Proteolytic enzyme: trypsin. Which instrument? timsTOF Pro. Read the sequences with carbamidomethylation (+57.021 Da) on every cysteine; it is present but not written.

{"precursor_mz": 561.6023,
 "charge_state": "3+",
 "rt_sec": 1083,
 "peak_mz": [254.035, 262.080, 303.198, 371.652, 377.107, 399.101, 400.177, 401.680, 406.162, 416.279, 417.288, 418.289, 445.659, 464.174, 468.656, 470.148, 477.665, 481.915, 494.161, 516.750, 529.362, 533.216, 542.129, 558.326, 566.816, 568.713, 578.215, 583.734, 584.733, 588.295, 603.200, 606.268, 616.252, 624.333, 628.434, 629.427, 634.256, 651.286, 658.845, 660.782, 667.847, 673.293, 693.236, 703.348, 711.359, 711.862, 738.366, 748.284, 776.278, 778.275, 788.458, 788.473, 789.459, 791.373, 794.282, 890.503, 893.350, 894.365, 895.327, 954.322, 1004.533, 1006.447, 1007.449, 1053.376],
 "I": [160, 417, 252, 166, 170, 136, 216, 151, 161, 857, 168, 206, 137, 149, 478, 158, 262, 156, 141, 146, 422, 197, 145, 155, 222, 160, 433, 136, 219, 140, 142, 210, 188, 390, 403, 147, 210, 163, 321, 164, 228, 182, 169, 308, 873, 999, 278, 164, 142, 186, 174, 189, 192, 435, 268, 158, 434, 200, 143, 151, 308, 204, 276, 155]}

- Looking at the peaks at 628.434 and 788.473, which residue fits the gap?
  The spacing of 160.039 matches cysteine (C) with carbamidomethylation, whose residue mass is 160.031.

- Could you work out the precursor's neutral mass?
  1681.785 Da, found by subtracting 1.00728 from the m/z and multiplying the difference by 3.

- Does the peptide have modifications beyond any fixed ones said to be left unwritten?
  Negative.

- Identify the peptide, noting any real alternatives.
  {"TCSSDKDTCVLLVGK": "very high"}

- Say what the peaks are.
    262.080 b2
  303.198 y3
  377.107 internal-DTC
  416.279 y4
  529.362 y5
  566.816 y10++
  568.713 b10-H2O++
  624.333 y11++
  628.434 y6
  634.256 b11++
  658.845 y12-H2O++
  667.847 y12++
  711.359 y13++
  711.862 y13++ iso1
  776.278 b7-H2O
  788.473 y7
  791.373 y14++
  794.282 b7
  895.327 b8
  1004.533 y9

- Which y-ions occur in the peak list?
  y3, y4, y5, y6, y7, y9, y10, y11, y12, y13 and y14.

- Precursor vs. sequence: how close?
  Calculation gives m/z 561.6078, hence an error of -9.8 ppm.